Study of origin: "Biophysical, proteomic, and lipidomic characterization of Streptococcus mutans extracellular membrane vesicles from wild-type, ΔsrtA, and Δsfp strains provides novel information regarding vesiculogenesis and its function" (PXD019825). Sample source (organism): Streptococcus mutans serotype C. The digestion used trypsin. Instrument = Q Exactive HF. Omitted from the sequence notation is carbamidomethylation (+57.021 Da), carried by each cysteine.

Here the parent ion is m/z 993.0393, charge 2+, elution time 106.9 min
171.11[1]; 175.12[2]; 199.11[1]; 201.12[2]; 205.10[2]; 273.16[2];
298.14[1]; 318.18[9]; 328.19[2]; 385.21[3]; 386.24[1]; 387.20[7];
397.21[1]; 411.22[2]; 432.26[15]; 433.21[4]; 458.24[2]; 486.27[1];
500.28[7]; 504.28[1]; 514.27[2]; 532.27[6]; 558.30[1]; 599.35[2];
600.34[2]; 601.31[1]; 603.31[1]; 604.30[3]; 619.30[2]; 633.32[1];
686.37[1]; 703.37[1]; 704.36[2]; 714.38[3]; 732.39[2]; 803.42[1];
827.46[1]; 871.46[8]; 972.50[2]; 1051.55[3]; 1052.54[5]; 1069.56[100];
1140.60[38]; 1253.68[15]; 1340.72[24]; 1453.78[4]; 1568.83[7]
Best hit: FGIVDLSLAPTPAVGDSVAR (0.99)
Modified residues: none
Calculated mass: 1984.0629 Da
Mass error: +0.6 ppm
Intensity explained: 86%
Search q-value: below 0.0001
Precursor neutral mass: 1984.064 Da
Stretches of unproven order: F1-G2, P12-A13, G15-D16, S17-A19
Explained peaks: int GI = 171.11, y1 = 175.12, int PT = 199.11, int LS = 201.12, b2 = 205.10, b3 = 318.18, int IVD = 328.19, int GIVD = 385.21, y4 = 432.26, a5 = 504.28, b5-H2O = 514.27, b5 = 532.27, y6 = 604.30, y7 = 703.37, b7-H2O = 714.38, b7 = 732.39, b8-H2O = 827.46, y9 = 871.46, y10 = 972.50, y11-H2O = 1051.55, y11-NH3 = 1052.54, y11 = 1069.56, y12 = 1140.60, y13 = 1253.68, y14 = 1340.72, y15 = 1453.78, y16 = 1568.83